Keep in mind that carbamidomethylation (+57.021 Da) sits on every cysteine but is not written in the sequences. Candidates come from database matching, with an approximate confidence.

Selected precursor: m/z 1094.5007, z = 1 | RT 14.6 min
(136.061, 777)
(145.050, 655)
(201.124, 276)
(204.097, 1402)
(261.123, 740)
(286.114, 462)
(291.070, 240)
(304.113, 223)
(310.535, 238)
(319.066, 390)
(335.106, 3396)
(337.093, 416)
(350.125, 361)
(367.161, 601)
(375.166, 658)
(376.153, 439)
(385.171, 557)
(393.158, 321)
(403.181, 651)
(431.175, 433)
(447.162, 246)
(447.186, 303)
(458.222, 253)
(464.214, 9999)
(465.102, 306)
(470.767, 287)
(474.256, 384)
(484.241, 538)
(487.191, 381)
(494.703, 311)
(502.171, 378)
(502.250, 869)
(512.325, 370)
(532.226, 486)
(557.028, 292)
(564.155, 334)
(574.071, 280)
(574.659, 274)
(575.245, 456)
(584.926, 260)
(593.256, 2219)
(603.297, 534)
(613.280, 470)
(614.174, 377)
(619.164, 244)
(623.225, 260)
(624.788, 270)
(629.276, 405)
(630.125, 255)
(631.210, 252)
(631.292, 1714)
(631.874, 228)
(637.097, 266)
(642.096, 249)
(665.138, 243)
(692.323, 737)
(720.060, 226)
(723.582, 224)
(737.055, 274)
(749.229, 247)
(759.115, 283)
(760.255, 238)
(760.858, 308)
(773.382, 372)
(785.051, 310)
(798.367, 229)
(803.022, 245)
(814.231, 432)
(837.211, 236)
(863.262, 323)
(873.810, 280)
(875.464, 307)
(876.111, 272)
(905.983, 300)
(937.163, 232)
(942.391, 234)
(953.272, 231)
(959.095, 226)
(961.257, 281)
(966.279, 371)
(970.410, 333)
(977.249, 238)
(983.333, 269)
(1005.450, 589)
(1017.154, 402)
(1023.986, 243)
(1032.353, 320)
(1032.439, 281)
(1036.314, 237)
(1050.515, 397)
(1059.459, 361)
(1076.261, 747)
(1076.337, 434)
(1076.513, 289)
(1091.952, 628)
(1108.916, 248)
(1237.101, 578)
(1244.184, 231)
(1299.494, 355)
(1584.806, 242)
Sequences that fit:
#1 SDTVVEPYNA, 0.99
Calculated mass: 1093.4928 Da
Observed mass: 1093.493 Da
Stretches of unproven order: S1-T3
Annotated peaks: 204.10 [y2]; 367.16 [y3]; 464.21 [y4]; 593.26 [y5]; 692.32 [y6]; 304.11 [b3]; 403.18 [b4]; 502.25 [b5]; 631.29 [b6]; 1005.45 [b9]; 575.25 [y5-H2O]; 773.38 [y7-H2O]; 484.24 [b5-H2O]; 613.28 [b6-H2O]; 474.26 [a5]; 603.30 [a6]; 375.17 [int(PYN)]

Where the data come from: Material from Homo sapiens was analysed. Recorded for this sample: strain: A375; material: melanoma cells; extract: MHC class I immunopeptides (mild acid elution); method: Orbitrap Astral, data dependent acquisition. Enzyme field: none; sample not digested. Fragmented by HCD.